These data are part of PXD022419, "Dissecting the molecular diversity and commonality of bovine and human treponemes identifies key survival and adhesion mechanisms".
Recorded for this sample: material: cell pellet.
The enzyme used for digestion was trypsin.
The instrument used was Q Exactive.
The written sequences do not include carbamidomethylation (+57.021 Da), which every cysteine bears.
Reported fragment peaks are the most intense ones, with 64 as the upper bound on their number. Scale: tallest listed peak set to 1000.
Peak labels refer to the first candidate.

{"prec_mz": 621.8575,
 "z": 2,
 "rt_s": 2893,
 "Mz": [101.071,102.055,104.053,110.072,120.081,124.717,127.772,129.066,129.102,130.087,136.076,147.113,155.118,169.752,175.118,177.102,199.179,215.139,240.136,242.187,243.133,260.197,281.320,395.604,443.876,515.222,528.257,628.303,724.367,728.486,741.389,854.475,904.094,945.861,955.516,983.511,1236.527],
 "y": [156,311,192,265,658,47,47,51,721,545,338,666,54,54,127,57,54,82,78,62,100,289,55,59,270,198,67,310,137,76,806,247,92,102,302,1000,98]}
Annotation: imm E (102.06); y1-H2O (129.10); y1-NH3 (130.09); y1 (147.11); int. LE-CO (215.14); y2-H2O (242.19); int. LE (243.13); y2 (260.20); b4 (515.22); b5 (628.30); b6-NH3 (724.37); y6 (728.49); b6 (741.39); b7 (854.48); a8 (955.52); b8 (983.51)
First choice: NREDLLLELK
Conf.: 99%
Modified residues: none
Formula: C54H95N15O18
Monoisotopic mass: 1241.6980 Da
Error: +2.0 ppm
Explained intensity: 67%